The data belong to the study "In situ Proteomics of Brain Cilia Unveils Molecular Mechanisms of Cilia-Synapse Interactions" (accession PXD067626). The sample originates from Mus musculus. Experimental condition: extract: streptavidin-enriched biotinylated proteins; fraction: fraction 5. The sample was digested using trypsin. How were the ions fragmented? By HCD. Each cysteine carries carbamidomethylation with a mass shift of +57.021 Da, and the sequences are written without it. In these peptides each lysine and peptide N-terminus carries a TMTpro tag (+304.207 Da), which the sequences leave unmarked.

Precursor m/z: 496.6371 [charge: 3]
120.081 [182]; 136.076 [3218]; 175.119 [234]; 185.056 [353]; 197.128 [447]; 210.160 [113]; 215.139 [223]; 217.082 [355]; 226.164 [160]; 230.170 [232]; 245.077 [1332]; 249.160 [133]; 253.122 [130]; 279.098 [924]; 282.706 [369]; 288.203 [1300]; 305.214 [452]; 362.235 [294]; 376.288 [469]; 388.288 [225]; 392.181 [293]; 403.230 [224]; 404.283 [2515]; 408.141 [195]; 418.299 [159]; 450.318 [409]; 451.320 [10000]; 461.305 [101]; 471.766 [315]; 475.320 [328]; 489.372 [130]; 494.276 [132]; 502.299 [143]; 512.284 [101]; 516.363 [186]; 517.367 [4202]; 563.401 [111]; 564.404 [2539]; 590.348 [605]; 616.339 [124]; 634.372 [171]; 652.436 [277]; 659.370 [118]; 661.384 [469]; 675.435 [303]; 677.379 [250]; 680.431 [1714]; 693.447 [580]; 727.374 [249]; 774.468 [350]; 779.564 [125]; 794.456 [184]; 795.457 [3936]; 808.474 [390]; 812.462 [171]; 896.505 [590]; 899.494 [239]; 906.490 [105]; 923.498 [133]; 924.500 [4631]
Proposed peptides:
1) VLYDEIK (confidence 0.99)
Modified residues: only the fixed ones; Molecular formula: C57[13C]14H116N10[15N]4O19; Matched intensity: 81%; Bonds covered: 6 of 6; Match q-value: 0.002; Neutral mass: 1486.889 Da; Specificity: one end was not made by the enzyme
Assignments:
m/z 451.320: y_1
m/z 226.164: y_1++
m/z 564.404: y_2
m/z 282.706: y_2++
m/z 693.447: y_3
m/z 808.474: y_4
m/z 404.283: b_1
m/z 517.367: b_2
m/z 680.431: b_3
m/z 795.457: b_4
m/z 924.500: b_5
m/z 675.435: y_3-H2O
m/z 906.490: b_5-H2O
m/z 376.288: a_1
m/z 489.372: a_2
m/z 652.436: a_3
m/z 896.505: a_5
m/z 217.082: DE-CO internal
m/z 245.077: DE internal
m/z 279.098: YD internal
m/z 392.181: LYD internal
m/z 408.141: YDE internal
m/z 136.076: imm Y
m/z 305.214: cleaved tag